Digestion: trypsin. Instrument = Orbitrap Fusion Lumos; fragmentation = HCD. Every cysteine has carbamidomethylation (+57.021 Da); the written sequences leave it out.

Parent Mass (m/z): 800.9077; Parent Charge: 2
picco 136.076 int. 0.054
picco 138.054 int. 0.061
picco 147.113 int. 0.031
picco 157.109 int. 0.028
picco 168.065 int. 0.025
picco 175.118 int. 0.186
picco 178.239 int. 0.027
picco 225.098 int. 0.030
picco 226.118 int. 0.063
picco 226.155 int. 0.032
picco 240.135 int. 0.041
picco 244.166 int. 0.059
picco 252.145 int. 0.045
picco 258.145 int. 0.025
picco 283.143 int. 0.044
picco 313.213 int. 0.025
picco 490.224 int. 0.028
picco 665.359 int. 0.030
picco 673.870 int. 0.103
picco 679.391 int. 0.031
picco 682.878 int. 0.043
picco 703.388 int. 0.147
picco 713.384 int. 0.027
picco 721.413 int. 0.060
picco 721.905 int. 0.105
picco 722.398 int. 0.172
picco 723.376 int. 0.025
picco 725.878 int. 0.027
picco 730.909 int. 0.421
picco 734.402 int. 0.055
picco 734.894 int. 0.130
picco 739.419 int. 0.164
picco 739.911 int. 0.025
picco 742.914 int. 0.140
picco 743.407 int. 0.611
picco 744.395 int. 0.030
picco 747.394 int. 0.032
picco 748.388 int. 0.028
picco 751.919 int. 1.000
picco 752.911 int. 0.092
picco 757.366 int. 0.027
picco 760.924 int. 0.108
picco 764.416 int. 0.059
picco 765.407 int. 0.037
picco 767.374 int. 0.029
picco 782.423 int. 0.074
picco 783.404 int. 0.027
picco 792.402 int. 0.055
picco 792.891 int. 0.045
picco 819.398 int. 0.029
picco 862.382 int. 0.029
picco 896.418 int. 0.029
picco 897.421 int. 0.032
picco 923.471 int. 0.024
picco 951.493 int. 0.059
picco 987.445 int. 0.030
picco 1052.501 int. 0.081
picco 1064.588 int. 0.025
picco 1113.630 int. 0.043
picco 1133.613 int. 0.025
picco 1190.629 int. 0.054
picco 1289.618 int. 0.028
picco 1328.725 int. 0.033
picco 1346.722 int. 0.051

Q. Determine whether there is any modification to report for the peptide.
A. Yes; phosphorylation on S4.

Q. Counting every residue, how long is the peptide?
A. The peptide is 13 residues long.

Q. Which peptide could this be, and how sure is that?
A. RRGS[Phospho]LPDNSILHR
How sure: 0.99

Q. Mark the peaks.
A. 157.11: y1-H2O+, 175.12: y1+, 313.21: b2+, 673.87: y12-H3PO4++, 721.41: y6-H2O+, 722.40: y6-NH3+, 739.42: y6+, 751.92: parent-H3PO4++, 764.42: b7-H3PO4+, 792.40: parent-NH3++, 862.38: b7+, 951.49: y8+, 1064.59: y9+, 1133.61: y10-H3PO4+, 1190.63: y11-H3PO4+, 1289.62: b11+, 1328.73: b12-H3PO4+, 1346.72: y12-H3PO4+

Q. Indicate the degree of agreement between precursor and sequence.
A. The expected m/z is 800.9070, making the error +0.8 ppm.

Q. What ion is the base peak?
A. m/z 751.919 is identified as parent-H3PO4++, representing the whole peptide after loss of phosphoric acid.

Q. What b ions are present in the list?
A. b2, b7 and b11.